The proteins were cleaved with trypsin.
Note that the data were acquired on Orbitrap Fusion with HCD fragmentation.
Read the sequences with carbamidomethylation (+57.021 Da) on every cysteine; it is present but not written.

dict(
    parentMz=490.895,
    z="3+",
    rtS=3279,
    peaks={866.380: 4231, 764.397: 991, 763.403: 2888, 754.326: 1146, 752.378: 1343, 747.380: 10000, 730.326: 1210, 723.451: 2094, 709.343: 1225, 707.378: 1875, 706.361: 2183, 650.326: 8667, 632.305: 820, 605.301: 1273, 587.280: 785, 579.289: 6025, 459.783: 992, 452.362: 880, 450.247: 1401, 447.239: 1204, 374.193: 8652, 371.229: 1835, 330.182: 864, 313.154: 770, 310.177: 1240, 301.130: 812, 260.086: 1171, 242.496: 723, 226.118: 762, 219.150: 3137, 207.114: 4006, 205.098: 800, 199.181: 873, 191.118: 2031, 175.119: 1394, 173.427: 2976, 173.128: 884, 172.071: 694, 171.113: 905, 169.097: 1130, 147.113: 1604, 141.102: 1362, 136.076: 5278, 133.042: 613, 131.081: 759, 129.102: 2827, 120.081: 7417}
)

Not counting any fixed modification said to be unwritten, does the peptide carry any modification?
The answer is no.

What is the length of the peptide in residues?
13 residues long.

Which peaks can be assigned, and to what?
  147.113 y1
  310.177 y2
  447.239 y3
  706.361 y6
  605.301 b6
  866.380 b8
  129.102 y1-H2O
  587.280 b6-H2O
  219.150 a2
  120.081 imm F
  136.076 imm Y

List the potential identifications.
VFGDSVCTGTHYK
Certainty: 0.99